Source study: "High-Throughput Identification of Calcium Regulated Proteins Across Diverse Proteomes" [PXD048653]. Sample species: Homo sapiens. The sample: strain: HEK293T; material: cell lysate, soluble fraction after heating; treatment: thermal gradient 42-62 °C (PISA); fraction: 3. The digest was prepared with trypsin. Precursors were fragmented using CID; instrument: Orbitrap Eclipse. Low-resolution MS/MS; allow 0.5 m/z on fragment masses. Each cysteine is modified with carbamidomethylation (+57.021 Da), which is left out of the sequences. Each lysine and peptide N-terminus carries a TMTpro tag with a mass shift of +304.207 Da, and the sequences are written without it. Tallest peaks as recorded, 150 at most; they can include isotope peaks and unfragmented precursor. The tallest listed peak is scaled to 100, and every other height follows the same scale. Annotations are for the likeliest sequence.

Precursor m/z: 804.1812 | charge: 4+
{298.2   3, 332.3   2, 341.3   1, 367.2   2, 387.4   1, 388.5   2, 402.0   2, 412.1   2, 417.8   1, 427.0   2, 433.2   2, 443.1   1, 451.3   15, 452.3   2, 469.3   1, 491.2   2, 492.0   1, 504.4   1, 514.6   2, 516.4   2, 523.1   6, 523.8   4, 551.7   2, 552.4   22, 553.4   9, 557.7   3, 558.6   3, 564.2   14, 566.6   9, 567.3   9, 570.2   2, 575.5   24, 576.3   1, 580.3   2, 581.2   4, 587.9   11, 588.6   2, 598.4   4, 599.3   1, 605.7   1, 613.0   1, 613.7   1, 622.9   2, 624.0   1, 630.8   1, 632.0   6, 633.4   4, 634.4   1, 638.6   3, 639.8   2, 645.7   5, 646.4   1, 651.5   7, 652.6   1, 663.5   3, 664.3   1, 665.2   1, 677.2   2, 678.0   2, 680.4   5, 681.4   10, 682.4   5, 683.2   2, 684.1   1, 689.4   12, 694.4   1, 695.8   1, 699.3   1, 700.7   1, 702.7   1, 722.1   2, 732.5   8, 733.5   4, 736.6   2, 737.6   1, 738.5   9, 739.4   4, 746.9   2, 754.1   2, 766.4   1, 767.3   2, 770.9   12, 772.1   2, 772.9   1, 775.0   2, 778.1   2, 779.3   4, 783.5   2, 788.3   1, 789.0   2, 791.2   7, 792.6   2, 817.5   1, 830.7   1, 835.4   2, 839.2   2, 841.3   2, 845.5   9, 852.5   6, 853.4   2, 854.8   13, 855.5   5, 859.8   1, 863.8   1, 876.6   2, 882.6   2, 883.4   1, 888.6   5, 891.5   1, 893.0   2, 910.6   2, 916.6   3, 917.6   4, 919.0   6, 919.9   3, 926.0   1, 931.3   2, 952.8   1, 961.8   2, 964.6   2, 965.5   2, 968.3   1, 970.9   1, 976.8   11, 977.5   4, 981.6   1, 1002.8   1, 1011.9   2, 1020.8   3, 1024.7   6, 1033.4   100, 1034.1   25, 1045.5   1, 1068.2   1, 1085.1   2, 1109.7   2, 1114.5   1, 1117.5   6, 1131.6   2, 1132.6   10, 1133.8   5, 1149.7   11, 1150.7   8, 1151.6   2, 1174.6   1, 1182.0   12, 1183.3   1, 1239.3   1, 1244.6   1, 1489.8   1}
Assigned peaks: 451.3 [y1 +K], 552.4 [y2 +T], 681.4 [y3 +E], 738.5 [y4 +G], 852.5 [y5 +N], 1149.7 [y8 +PAE], 575.5 [y8^2+], 632.0 [y9^2+ +L], 689.4 [y10^2+ +D], 1020.8 [y13^2+ +TKE], 633.4 [b3 +QAE], 732.5 [b4 +V], 917.6 [b6 +AN], 587.9 [b8^2+ +QE], 854.8 [b10^2+ +TK], 919.0 [b11^2+ +E], 976.8 [b12^2+ +D], 1033.4 [b13^2+ +L], 1182.0 [b16^2+ +PAE], 663.5 [y3-H2O], 1132.6 [y8-NH3], 845.5 [b10-H2O^2+], 452.3 [y1 isotope], 553.4 [y2 isotope], 634.4 [b3 isotope], 664.3 [y3-H2O isotope], 682.4 [y3 isotope], 733.5 [b4 isotope], 739.4 [y4 isotope], 853.4 [y5 isotope], 1150.7 [y8 isotope]
Best hit: QAEVANQETKEDLPAENGETK
Match confidence: almost certain
Other candidates: -
Chemical formula: C118[13C]21H228N30[15N]6O49; Calculated monoisotopic mass: 3212.6983 Da; Intensity explained: 53%; Protein: Non-histone chromosomal protein HMG-14 (HMGN1, P05114); Neutral mass: 3212.696 Da